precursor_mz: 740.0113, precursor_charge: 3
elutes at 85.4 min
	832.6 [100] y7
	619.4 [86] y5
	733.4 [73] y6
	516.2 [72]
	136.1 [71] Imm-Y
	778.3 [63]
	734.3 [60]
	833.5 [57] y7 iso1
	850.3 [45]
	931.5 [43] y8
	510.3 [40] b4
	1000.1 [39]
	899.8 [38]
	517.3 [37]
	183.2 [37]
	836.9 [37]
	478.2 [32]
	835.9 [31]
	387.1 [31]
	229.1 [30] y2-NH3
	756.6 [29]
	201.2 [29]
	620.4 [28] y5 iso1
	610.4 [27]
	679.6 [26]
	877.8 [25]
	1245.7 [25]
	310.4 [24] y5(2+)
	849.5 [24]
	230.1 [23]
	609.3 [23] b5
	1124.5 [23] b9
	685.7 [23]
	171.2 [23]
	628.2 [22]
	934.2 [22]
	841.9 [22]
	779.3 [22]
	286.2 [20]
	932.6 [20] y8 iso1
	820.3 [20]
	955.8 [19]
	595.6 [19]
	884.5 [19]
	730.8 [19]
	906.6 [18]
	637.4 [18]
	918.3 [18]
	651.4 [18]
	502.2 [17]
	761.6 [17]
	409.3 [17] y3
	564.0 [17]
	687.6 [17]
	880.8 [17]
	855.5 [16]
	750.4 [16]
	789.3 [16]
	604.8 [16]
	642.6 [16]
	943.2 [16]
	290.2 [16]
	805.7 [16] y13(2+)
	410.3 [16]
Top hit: MC[+57.0215]FAVPC[+57.0215]EEYVVNPIYAR [confident, 99%]
Mods: carbamidomethylation on C2 and carbamidomethylation on C7
Precursor error: +2.9 ppm
From protein: Citrate synthase (gltA, A0A1S1NWJ6)
Stretches of unproven order: M1-A4, P6-E9, P14-I15, Y16-R18

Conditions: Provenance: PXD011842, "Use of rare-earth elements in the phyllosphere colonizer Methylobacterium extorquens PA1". The sample under study is from Methylorubrum extorquens PA1. Recorded for this sample: strain: PA1; material: bacterial cells. Digestion enzyme: trypsin. The fragmentation method was HCD, and the measurements were made on Orbitrap Fusion. Low-resolution MS/MS; allow 0.5 m/z on fragment masses.